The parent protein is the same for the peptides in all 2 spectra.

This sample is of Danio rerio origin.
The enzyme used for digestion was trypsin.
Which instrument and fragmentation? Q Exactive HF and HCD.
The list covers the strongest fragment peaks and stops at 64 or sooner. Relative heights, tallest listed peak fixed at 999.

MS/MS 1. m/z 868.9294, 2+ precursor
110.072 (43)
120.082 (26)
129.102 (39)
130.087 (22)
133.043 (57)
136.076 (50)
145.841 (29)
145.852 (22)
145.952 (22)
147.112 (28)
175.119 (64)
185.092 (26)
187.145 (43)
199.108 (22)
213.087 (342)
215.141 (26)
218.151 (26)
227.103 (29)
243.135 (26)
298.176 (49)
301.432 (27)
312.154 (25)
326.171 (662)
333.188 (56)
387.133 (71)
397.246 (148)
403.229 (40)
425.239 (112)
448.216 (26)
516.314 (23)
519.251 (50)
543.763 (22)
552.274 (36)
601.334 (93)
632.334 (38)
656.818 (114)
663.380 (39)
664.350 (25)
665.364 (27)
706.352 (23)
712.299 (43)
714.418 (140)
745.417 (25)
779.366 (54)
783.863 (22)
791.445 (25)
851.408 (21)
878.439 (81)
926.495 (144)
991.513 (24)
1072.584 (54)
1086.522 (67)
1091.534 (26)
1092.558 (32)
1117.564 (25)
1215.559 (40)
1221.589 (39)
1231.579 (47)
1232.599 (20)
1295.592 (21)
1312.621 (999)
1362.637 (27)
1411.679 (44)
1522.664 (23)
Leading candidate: PDIVPEC[Carbamidomethyl]PDIPLTDR - 99%
Fragment ions:
* 1312.62 = y11+
* 326.17 = b3+
* 213.09 = b2+
* 397.25 = a4+
* 926.50 = y8+
* 714.42 = y6+
* 656.82 = y11++
* 425.24 = b4+
* 601.33 = y5+
* 387.13 = int(PEC[Carbamidomethyl])
* 1086.52 = y9+
* 175.12 = y1+
* 133.04 = imm(C(cam))
* 298.18 = a3+
* 1411.68 = y12+
* 187.15 = int(LT-CO)
* 712.30 = int(PEC[Carbamidomethyl]PDI)
* 1215.56 = y10+
* 227.10 = int(PE)
* 215.14 = int(LT)
* 185.09 = a2+
* 706.35 = y12++
* 199.11 = int(PE-CO)
* 543.76 = y9++
* 1295.59 = y11-NH3+

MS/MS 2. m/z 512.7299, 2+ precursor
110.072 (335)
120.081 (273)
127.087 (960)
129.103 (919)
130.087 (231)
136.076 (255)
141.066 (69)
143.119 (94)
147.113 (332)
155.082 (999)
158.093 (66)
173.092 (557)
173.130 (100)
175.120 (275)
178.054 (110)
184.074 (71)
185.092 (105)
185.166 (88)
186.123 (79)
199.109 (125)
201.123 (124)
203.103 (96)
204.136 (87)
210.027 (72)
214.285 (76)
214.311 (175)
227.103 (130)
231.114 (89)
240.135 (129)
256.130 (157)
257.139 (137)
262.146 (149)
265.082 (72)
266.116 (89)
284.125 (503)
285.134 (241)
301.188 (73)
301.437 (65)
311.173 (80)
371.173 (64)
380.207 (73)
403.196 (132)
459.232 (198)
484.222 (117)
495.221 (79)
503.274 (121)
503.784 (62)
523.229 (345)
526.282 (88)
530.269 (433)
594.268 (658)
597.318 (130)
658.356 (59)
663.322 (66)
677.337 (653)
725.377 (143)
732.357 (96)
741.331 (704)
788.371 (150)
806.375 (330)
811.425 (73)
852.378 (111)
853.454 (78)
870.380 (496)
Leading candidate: GPEFANM[Oxidation]SR - 99%
Fragment ions:
* 155.08 = b2+
* 127.09 = a2+
* 741.33 = y6+
* 594.27 = y5+
* 677.34 = y6-CH4SO+
* 284.13 = b3+
* 870.38 = y7+
* 530.27 = y5-CH4SO+
* 523.23 = y4+
* 175.12 = y1+
* 120.08 = imm(F)
* 459.23 = y4-CH4SO+
* 256.13 = a3+
* 227.10 = int(PE)
* 199.11 = int(PE-CO)
* 484.22 = y8++
* 266.12 = b3-H2O+
* 158.09 = y1-NH3+
* 371.17 = y6++

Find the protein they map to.
Sucrase-isomaltase, intestinal (si, A0AC58HWA7).